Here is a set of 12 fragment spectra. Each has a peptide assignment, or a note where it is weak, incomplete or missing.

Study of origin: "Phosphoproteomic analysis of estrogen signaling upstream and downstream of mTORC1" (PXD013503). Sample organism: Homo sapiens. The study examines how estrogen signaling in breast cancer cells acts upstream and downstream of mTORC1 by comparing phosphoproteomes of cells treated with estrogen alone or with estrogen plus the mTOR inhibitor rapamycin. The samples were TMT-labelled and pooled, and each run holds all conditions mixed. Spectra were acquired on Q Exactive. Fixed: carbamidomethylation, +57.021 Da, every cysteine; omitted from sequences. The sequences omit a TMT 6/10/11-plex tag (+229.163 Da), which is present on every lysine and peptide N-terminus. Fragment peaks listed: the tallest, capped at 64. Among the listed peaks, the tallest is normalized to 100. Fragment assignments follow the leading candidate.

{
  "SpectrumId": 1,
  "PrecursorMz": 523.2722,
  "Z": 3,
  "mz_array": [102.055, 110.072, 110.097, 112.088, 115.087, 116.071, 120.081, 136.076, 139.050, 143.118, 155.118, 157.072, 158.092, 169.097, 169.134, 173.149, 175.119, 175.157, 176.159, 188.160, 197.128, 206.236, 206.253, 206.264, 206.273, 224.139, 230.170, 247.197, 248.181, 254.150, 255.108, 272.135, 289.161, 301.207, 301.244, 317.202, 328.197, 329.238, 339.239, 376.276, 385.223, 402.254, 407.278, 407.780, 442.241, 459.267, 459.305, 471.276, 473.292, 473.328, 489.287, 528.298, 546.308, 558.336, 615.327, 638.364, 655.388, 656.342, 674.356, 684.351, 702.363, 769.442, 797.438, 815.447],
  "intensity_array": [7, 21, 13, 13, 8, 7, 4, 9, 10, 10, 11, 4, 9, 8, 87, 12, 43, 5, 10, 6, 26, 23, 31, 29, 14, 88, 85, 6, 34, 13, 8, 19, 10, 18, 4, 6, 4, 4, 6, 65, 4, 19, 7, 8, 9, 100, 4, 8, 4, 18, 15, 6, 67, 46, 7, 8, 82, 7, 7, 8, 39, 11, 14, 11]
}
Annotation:
- 112.088: immonium R-NH3
- 158.092: y1-NH3
- 169.134: internal PV-CO
- 175.119: y1
- 197.128: internal PV
- 230.170: intact tag
- 254.150: internal PVG
- 272.135: y2-NH3
- 289.161: y2
- 301.207: b1
- 328.197: y6++
- 385.223: y3-NH3
- 402.254: b2
- 442.241: y4-NH3
- 459.267: y4
- 471.276: b3-H2O
- 489.287: b3
- 528.298: b4-H2O
- 546.308: b4
- 558.336: y5
- 615.327: b5-H2O
- 638.364: y6-NH3
- 655.388: y6
- 702.363: b6-H3PO4
- 815.447: b7-H3PO4
Possible sequences:
- ATSGSS[+79.9663]LPVGINR (about even)
- ATSGS[+79.9663]SLPVGINR (about even)
Source protein: Rap guanine nucleotide exchange factor 1 (RAPGEF1, Q13905)

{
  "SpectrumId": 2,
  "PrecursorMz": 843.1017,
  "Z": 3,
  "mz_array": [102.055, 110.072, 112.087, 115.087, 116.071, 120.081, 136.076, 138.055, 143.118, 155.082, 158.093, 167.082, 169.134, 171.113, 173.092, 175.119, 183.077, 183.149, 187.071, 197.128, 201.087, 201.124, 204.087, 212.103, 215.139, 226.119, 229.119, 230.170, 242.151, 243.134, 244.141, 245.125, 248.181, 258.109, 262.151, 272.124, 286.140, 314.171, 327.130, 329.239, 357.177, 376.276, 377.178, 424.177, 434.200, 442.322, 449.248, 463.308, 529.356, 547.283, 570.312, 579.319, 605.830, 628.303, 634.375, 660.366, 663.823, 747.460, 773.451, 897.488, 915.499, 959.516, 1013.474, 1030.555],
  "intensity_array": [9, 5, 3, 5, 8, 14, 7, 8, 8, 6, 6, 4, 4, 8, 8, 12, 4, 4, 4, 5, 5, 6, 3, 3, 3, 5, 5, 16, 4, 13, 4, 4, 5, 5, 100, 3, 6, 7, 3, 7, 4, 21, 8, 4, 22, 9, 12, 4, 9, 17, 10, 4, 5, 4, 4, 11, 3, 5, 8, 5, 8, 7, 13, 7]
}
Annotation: no assignments
Possible sequences: unassigned

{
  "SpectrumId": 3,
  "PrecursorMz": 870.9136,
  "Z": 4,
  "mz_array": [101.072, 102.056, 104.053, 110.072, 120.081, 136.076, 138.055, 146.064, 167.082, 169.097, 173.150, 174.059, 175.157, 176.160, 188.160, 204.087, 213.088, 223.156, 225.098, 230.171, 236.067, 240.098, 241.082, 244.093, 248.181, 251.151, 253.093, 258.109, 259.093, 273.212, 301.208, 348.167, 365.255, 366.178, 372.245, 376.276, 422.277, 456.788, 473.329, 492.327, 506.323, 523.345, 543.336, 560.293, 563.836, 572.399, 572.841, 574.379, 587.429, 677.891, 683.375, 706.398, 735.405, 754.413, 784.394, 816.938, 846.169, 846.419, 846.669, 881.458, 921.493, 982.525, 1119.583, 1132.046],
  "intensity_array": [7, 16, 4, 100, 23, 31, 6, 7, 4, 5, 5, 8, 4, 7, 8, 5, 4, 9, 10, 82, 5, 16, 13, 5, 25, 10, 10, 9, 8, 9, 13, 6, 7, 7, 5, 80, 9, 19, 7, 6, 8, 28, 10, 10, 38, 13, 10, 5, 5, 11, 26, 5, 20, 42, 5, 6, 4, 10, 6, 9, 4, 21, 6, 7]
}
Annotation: no assignments
Possible sequences: no confident match

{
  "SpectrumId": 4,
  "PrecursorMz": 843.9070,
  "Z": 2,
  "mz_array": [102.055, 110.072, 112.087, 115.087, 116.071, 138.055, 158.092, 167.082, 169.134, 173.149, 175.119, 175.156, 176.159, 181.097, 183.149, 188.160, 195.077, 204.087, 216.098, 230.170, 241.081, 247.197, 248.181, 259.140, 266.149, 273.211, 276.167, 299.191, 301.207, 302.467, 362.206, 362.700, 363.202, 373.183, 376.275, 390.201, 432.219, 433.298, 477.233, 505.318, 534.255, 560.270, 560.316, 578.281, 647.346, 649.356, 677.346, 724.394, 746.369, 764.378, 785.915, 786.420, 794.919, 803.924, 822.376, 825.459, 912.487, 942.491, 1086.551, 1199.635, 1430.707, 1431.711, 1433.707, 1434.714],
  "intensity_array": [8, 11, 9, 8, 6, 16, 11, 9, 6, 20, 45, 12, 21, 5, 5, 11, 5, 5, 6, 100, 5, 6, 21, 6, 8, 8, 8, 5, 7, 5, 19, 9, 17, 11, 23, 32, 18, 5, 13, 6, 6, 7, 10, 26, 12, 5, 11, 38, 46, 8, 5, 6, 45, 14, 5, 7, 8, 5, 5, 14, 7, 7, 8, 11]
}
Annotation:
- 112.087: immonium R-NH3
- 158.092: y1-NH3
- 175.119: y1
- 230.170: intact tag
- 259.140: y2-NH3
- 276.167: y2
- 362.206: a1
- 373.183: y3-NH3
- 390.201: b1
- 477.233: b2
- 560.270: b3-H2O
- 560.316: y5
- 578.281: b3
- 647.346: y6
- 649.356: a4
- 677.346: b4
- 746.369: b5-H3PO4
- 794.919: prec-H3PO4++
- 825.459: y8-H2O
- 912.487: y9-H3PO4
- 942.491: b7-H3PO4
- 1086.551: b9-H3PO4
- 1199.635: b10-H3PO4
Possible sequences:
- CSTVS[+79.9663]PVSGINTR (highly likely)
- CSTVSPVS[+79.9663]GINTR (less likely)
Source protein: Spindle and centriole-associated protein 1 (SPICE1, Q8N0Z3)

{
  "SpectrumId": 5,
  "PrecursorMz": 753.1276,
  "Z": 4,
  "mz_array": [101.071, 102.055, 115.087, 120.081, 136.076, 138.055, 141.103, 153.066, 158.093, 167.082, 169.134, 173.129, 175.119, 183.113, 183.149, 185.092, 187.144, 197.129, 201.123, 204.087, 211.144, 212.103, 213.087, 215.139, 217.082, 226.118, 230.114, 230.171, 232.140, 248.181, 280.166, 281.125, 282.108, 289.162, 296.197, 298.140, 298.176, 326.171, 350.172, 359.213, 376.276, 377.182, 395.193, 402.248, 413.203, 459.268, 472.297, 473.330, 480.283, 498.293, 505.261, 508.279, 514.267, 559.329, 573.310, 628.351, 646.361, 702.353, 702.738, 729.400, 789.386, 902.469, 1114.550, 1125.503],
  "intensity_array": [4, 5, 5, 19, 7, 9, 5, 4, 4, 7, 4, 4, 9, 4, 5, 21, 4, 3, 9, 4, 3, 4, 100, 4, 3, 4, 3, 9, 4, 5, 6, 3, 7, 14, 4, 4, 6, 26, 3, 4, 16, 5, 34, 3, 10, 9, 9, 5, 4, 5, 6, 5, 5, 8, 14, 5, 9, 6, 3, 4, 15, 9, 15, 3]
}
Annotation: no assignments
Possible sequences: unidentified

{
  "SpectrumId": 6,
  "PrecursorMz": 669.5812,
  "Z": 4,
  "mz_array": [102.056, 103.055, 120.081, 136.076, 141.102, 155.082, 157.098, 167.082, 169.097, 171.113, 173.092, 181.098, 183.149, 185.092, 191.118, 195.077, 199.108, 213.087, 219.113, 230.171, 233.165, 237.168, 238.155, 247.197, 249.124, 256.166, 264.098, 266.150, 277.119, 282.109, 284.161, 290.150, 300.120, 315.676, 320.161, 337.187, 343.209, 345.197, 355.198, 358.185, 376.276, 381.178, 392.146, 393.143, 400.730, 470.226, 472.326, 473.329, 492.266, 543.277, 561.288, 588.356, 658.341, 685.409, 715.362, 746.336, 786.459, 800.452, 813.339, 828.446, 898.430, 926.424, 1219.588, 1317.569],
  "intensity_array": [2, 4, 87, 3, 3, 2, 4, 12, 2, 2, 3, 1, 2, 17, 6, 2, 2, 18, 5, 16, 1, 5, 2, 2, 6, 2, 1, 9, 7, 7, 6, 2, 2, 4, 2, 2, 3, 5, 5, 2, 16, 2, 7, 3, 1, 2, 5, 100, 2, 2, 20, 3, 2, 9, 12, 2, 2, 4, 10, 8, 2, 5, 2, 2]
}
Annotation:
- 102.056: immonium E
- 120.081: immonium F
- 155.082: internal PG
- 157.098: internal PS-CO
- 167.082: internal PS-H2O
- 171.113: internal GL
- 173.092: internal AT
- 181.098: internal TP-H2O
- 185.092: internal PS
- 191.118: internal AF-CO
- 199.108: internal TP
- 213.087: internal DP
- 219.113: internal AF
- 230.171: intact tag
- 237.168: y2++
- 249.124: internal FE-CO
- 266.150: internal PSV-H2O
- 277.119: internal FE
- 282.109: internal DPS-H2O
- 284.161: internal PSV
- 290.150: internal AFA
- 300.120: internal DPS
- 320.161: internal FAT
- 343.209: y4++
- 345.197: b1
- 355.198: internal PSVA
- 376.276: y1
- 392.146: internal FED
- 393.143: internal FED isotope
- 473.329: y2
- 492.266: b2
- 561.288: b3-H3PO4
- 588.356: y3
- 658.341: b4-H3PO4
- 685.409: y4
- 715.362: b5-H3PO4
- 786.459: y5
- 813.339: b5
- 828.446: b6-H3PO4
- 898.430: a6
- 926.424: b6
- 1219.588: b9-H3PO4
- 1317.569: b9
Possible sequences:
- DFS[+79.9663]PGLFEDPSVAFATPDPK (almost certain)
Source protein: Retinoic acid-induced protein 1 (RAI1, Q7Z5J4)

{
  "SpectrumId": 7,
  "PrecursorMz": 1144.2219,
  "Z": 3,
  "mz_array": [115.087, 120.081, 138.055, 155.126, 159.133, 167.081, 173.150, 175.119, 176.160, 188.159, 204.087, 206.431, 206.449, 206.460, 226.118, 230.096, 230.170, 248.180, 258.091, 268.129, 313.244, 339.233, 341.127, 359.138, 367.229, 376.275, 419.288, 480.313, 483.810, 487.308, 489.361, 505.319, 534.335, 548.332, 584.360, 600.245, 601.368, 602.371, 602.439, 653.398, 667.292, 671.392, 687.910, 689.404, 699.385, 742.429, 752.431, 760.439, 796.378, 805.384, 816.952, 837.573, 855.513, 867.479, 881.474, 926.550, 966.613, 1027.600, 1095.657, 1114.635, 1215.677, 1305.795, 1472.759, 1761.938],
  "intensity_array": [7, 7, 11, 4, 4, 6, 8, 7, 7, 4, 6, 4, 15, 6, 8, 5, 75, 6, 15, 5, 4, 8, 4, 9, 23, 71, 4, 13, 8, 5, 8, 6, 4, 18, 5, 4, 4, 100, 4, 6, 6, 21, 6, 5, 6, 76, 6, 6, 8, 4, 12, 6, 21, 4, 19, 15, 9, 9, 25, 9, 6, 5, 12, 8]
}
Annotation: no assignments
Possible sequences: not identified

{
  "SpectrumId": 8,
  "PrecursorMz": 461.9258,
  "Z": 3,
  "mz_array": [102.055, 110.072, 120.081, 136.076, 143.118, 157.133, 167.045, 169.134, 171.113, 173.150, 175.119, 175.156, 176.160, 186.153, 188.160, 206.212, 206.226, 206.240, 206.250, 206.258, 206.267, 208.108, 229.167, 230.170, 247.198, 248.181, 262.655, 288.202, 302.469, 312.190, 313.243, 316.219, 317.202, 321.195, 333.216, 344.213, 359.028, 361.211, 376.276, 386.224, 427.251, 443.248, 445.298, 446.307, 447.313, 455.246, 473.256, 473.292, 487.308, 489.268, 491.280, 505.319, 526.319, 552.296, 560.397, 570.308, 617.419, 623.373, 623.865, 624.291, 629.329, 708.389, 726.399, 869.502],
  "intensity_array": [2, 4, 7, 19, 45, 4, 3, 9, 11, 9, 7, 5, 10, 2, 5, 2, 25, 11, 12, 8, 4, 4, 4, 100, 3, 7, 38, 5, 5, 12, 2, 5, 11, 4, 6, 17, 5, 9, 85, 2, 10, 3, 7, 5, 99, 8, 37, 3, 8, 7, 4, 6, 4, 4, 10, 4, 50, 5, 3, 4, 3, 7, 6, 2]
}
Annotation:
- 230.170: intact tag
- 317.202: b1
- 376.276: y1
- 386.224: b2-H2O
- 447.313: y2
- 473.256: b3-H3PO4
- 560.397: y3
- 570.308: b4-H3PO4
- 617.419: y4
- 726.399: b6-H3PO4
Possible sequences:
- SSS[+79.9663]PVGLAK (more likely than not)
- SS[+79.9663]SPVGLAK (less likely)
Source protein: Eukaryotic translation initiation factor 4E transporter (EIF4ENIF1, Q9NRA8)

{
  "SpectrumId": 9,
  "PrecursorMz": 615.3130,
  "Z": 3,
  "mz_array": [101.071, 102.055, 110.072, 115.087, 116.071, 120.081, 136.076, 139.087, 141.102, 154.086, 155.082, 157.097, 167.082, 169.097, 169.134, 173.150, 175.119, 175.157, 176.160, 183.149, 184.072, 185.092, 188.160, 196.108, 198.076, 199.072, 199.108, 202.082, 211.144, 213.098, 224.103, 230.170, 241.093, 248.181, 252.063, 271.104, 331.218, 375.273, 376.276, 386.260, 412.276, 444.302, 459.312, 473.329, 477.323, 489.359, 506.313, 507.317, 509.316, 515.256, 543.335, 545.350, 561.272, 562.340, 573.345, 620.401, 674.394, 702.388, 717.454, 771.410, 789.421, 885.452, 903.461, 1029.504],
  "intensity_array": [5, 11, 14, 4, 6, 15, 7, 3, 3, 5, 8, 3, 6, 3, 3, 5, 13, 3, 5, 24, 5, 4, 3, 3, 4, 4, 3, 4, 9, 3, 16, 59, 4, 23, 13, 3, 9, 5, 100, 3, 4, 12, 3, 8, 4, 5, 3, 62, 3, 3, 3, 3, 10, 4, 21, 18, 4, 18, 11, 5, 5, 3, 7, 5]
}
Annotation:
- 102.055: immonium E
- 155.082: internal GP
- 183.149: internal PL-CO
- 184.072: internal SN-H2O
- 202.082: internal SN
- 211.144: internal PL
- 230.170: intact tag
- 331.218: b1
- 376.276: y1
- 444.302: b2
- 507.317: y2
- 545.350: a3
- 573.345: b3
- 620.401: y3
- 674.394: a4
- 702.388: b4
- 717.454: y4
- 771.410: b5-H2O
- 789.421: b5
- 885.452: b6-H2O
- 903.461: b6
- 1029.504: b8-H3PO4
Possible sequences:
- TLEESNS[+79.9663]GPLMK (almost certain)
Source protein: Protein phosphatase 1D (PPM1D, O15297)

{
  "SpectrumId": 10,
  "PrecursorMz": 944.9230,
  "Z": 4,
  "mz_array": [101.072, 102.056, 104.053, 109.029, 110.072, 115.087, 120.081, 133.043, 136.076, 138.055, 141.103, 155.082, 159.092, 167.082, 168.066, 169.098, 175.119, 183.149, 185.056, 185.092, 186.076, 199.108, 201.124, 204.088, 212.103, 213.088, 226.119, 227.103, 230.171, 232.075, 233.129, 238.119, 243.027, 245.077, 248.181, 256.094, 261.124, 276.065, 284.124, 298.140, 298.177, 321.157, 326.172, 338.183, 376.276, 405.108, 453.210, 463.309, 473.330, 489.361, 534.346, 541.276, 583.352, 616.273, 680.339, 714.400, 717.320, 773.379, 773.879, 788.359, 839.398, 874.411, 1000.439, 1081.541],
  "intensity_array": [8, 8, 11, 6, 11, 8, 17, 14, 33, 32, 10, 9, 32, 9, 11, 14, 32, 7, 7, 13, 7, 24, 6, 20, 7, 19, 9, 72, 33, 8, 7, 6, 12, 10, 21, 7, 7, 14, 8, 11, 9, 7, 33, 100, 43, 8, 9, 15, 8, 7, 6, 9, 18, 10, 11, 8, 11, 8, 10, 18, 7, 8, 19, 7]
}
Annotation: no assignments
Possible sequences: no peptide assigned

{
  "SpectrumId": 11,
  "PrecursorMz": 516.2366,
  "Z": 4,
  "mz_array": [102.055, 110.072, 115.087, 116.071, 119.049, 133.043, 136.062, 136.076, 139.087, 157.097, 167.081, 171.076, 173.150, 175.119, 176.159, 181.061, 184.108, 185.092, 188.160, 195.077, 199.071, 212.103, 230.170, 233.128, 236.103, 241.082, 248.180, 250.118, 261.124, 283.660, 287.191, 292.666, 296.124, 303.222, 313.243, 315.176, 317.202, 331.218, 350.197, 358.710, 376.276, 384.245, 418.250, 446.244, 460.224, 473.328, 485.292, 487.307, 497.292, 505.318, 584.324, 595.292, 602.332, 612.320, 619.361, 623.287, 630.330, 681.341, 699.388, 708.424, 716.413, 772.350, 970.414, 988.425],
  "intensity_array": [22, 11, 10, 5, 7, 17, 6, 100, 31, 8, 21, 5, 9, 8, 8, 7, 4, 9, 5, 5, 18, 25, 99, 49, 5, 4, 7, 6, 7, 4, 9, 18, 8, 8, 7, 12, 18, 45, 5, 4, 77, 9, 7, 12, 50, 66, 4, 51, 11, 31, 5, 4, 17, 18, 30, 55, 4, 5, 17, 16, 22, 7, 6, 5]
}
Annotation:
- 102.055: immonium E
- 133.043: immonium C(cam)
- 136.076: immonium Y
- 230.170: intact tag
- 317.202: b1
- 350.197: y4-NH3++
- 358.710: y4++
- 376.276: y1
- 418.250: a2
- 446.244: b2
- 487.307: y2-H2O
- 505.318: y2
- 602.332: y3-NH3
- 612.320: b4-H3PO4
- 619.361: y3
- 699.388: y4-NH3
- 716.413: y4
- 772.350: b5-H3PO4
- 988.425: b7-H3PO4
Possible sequences:
- SES[+79.9663]PCESPYPNEK (about even)
- SESPCES[+79.9663]PYPNEK (about even)
Source protein: THO complex subunit 2 (THOC2, Q8NI27)

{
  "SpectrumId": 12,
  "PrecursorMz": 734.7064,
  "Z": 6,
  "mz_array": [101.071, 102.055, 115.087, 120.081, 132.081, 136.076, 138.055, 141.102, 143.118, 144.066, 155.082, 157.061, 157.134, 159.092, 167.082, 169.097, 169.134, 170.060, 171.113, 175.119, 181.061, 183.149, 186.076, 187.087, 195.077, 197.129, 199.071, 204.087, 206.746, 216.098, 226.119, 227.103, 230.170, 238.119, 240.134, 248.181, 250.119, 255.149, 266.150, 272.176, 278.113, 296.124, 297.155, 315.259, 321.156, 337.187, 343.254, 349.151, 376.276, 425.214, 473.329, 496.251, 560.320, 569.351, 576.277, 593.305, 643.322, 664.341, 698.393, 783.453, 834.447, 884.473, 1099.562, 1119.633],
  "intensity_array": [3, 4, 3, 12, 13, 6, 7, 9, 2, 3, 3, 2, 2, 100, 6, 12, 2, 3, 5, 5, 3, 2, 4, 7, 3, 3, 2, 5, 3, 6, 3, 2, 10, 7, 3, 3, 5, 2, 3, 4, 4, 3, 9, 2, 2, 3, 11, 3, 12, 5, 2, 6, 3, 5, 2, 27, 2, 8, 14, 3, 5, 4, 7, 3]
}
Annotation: no assignments
Possible sequences: no confident match